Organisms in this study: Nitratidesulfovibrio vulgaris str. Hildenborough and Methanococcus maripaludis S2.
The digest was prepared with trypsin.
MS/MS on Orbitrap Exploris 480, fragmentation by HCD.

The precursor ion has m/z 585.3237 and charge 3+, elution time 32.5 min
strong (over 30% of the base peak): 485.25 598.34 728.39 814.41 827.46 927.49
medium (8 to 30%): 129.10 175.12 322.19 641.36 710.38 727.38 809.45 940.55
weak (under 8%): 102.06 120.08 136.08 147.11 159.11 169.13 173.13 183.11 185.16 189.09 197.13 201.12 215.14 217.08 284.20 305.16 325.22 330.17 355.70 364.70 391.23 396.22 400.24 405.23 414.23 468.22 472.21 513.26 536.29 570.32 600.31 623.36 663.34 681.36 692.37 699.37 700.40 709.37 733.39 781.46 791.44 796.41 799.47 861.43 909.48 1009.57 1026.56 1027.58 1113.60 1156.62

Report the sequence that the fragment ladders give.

Neutral precursor mass: 1752.949 Da, from m/z 585.3237 at charge 3+.

y fragments, read from the C-terminus, starting with one water and one proton (19.018):
y1 175.12: +156.10 = R
y2 322.19: +147.07 = F
y3 485.25: +163.06 = Y
y4 598.34: +113.09 = L/I
y5 727.38: +129.04 = E
y6 814.41: +87.03 = S
y7 927.49: +113.08 = L/I
y8 1026.56: +99.07 = V
y9 1113.60: +87.04 = S
Whole peptide (MH+) minus the last y ion: 640.36 = a gap of unknown composition

b-ion ladder, read starting at the N-terminus, from a single proton (1.007):
b ion 325.22: +324.21 = a gap of unknown composition
b ion 570.32: +245.10 = maybe M + N; order not shown
b ion 641.36: +71.04 = A
b ion 728.39: +87.03 = S
b ion 827.46: +99.07 = V
b ion 940.55: +113.09 = L/I
b ion 1027.58: +87.03 = S
b ion 1156.62: +129.04 = E

What the steps support is <gap 324.21><gap 245.10>ASVLSELYFR; they leave the rest open. L stands for leucine or isoleucine, which have the same mass.

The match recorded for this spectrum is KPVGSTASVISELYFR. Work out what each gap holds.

KPV accounts for the 324.21 gap (calc. 324.216).
GST accounts for the 245.10 gap (calc. 245.101).
Total: 1752.941 Da calculated, 1752.949 Da from the precursor.

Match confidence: confident, 99%
Assignments: 814.41 -> y(6), 827.46 -> b(9), 598.34 -> y(4), 728.39 -> b(8), 485.25 -> y(3), 927.49 -> y(7), 710.38 -> b(8)-H2O, 727.38 -> y(5), 809.45 -> b(9)-H2O, 641.36 -> b(7), 175.12 -> y(1), 322.19 -> y(2), 940.55 -> b(10), 120.08 -> imm(F), 217.08 -> internal SE, 355.70 -> b(8)-H2O++, 796.41 -> y(6)-H2O, 201.12 -> internal IS, 799.47 -> a(9), 405.23 -> b(9)-H2O++, 1156.62 -> b(12), 330.17 -> internal ISE, 136.08 -> imm(Y), 570.32 -> b(6), 189.09 -> internal ST, 102.06 -> imm(E), 305.16 -> y(2)-NH3, 173.13 -> internal IS-CO, 468.22 -> y(3)-NH3, 1009.57 -> b(11)-H2O, 197.13 -> internal PV, 325.22 -> b(3), 364.70 -> b(8)++, 623.36 -> b(7)-H2O, 909.48 -> y(7)-H2O, 169.13 -> internal PV-CO, 709.37 -> y(5)-H2O, 1027.58 -> b(11), 414.23 -> b(9)++, 700.40 -> a(8), 1026.56 -> y(8), 183.11 -> b(4)-NH3++, 1113.60 -> y(9), 513.26 -> internal PVGSTA